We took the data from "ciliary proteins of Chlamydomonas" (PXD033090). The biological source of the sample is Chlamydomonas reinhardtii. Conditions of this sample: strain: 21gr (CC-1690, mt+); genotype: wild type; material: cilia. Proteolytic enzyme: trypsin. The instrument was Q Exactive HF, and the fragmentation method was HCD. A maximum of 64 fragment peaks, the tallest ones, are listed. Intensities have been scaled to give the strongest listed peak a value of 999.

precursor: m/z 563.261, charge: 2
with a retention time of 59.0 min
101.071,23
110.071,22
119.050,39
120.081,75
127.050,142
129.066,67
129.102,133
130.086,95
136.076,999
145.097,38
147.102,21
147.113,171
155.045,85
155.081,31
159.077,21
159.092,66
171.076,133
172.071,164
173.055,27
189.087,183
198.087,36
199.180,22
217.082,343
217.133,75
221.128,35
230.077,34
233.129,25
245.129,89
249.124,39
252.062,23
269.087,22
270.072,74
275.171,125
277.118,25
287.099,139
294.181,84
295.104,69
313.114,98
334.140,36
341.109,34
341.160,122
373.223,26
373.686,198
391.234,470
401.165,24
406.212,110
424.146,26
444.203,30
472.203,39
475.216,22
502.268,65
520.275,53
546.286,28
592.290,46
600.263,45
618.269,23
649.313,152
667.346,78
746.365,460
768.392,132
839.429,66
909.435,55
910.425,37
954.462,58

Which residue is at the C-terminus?
K, that is, lysine.

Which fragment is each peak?
- immonium F, 120.08
- y1-H2O, 129.10
- y1-NH3, 130.09
- y1, 147.11
- b2-NH3, 155.05
- b2, 172.07
- b3-H2O, 269.09
- b3-NH3, 270.07
- b3, 287.10
- y2, 294.18
- b4-NH3, 341.11
- y3-H2O, 373.22
- y3, 391.23
- int. TFEP, 475.22
- y4-H2O, 502.27
- y4, 520.28
- y5, 667.35
- y6, 768.39
- y7, 839.43
- y8, 954.46

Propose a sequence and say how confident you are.
GNDATFEPFK, probable

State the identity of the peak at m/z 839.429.
The peak at m/z 839.429 is assigned to y7, which represents the last 7 residues (ATFEPFK), charge 1+.

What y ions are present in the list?
y1, y2, y3, y4, y5, y6, y7 and y8.

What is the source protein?
Cilia-and flagella-associated protein 96 (CHLRE_03g146127v5, A8J2Y0), residues 64 to 73.